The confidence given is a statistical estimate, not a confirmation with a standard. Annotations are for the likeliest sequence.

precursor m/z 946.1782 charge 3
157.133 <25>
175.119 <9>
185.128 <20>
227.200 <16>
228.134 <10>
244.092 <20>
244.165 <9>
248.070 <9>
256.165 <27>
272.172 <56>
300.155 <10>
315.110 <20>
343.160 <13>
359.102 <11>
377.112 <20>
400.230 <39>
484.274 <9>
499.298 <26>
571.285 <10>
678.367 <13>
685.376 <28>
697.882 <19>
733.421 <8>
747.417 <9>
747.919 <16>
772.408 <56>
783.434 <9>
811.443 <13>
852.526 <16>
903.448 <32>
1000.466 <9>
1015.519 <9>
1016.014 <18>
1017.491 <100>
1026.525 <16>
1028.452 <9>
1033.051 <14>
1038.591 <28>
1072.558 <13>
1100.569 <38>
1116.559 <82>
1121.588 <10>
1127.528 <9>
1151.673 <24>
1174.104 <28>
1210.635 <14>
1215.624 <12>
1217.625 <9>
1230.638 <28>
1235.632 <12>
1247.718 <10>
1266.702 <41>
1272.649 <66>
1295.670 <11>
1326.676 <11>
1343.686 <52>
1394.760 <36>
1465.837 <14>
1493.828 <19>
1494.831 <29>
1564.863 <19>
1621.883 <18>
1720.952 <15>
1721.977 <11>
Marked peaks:
| m/z | ion |
|---|---|
| 157.13 | a2+ |
| 175.12 | y1+ |
| 185.13 | b2+ |
| 228.13 | internal QV |
| 244.09 | internal DQ |
| 256.17 | b3+ |
| 272.17 | y2+ |
| 300.16 | internal ALD |
| 343.16 | internal DQV |
| 400.23 | y3+ |
| 484.27 | b5+ |
| 499.30 | y4+ |
| 685.38 | y5+ |
| 697.88 | b13++ |
| 747.42 | b14++ |
| 747.92 | b14++ iso1 |
| 772.41 | y6+ |
| 811.44 | b16++ |
| 852.53 | b8+ |
| 903.45 | y7+ |
| 1000.47 | y8-NH3+ |
| 1017.49 | y8+ |
| 1033.05 | b20++ |
| 1038.59 | b10+ |
| 1116.56 | y9+ |
| 1151.67 | b11+ |
| 1210.64 | b23-NH3++ |
| 1215.62 | y10+ |
| 1266.70 | b12+ |
| 1272.65 | y11+ |
| 1343.69 | y12+ |
| 1394.76 | b13+ |
| 1465.84 | a14+ |
| 1493.83 | b14+ |
| 1494.83 | b14+ iso1 |
| 1564.86 | b15+ |
| 1621.88 | b16+ |
| 1720.95 | b17+ |
Proposed sequence: ALALDLVRGEIDQVAGVVNMSWVQPR (prob. 99%)
Precursor mass error: +2.2 ppm; Intensity explained: 74%

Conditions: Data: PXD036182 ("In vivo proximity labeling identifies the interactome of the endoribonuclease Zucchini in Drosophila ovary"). The sample is from Drosophila melanogaster. Conditions of this sample: material: ovary; extract: streptavidin-enriched biotinylated peptides. Proteolytic enzyme: trypsin. Fragmentation by HCD; spectra measured on Orbitrap Eclipse.